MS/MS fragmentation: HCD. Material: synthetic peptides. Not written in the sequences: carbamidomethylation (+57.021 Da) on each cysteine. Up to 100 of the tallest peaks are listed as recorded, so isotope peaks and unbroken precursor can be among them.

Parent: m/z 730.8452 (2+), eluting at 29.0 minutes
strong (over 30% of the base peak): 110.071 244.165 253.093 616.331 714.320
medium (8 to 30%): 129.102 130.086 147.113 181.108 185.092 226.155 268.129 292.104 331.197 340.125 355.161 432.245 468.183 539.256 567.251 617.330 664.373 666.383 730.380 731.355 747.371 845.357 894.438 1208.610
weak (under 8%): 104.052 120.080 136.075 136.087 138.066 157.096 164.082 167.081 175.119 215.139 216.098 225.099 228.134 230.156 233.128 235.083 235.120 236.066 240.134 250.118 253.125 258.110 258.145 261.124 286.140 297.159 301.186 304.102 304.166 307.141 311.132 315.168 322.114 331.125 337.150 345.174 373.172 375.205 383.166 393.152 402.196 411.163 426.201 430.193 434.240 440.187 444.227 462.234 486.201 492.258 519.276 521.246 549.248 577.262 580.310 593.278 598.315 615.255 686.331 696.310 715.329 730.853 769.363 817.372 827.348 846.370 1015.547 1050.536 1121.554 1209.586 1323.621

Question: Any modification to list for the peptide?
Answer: No modification to report.

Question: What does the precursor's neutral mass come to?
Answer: 1459.676 Da = 2 × (m/z − 1.00728).

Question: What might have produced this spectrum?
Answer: HDSAGVFMPSTSPK
ID confidence: very strong, 99%
Alternatives: none close

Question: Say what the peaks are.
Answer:
m/z 110.071: immonium H
m/z 253.093: b2
m/z 244.165: y2
m/z 616.331: y6
m/z 714.320: b7
m/z 129.102: y1-H2O
m/z 567.251: b6
m/z 845.357: b8
m/z 331.197: y3
m/z 147.113: y1
m/z 226.155: y2-H2O
m/z 539.256: a6
m/z 747.371: y7
m/z 468.183: b5
m/z 340.125: b3
m/z 894.438: y8
m/z 268.129: int PST-H2O
m/z 185.092: int PS
m/z 130.086: y1-NH3
m/z 617.330: y6 13C
m/z 432.245: y4
m/z 235.083: b2-H2O
m/z 120.080: immonium F
m/z 1050.536: y10
m/z 322.114: b3-H2O
m/z 1323.621: y13
m/z 373.172: int PSTS
m/z 393.152: b4-H2O
m/z 696.310: b7-H2O
m/z 411.163: b4
m/z 315.168: int SAGV
m/z 304.166: int GVF
m/z 331.125: int DSAG
m/z 715.329: b7 13C
m/z 598.315: y6-H2O
m/z 519.276: y5
m/z 157.096: int GV
m/z 827.348: b8-H2O
m/z 1121.554: y11
m/z 225.099: a2
m/z 104.052: immonium M
m/z 216.098: int SAG
m/z 228.134: int AGV
m/z 383.166: a4
m/z 286.140: int PST
m/z 440.187: a5
m/z 167.081: int PS-H2O

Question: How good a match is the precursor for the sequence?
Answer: Theory gives m/z 730.8456; the error is then -0.5 ppm.

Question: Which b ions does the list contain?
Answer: b2, b3, b4, b5, b6, b7 and b8.

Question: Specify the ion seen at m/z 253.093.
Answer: m/z 253.093 corresponds to b2, i.e. the first 2 residues (HD), charge 1+.

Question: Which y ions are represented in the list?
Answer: y1, y2, y3, y4, y5, y6, y7, y8, y10, y11 and y13.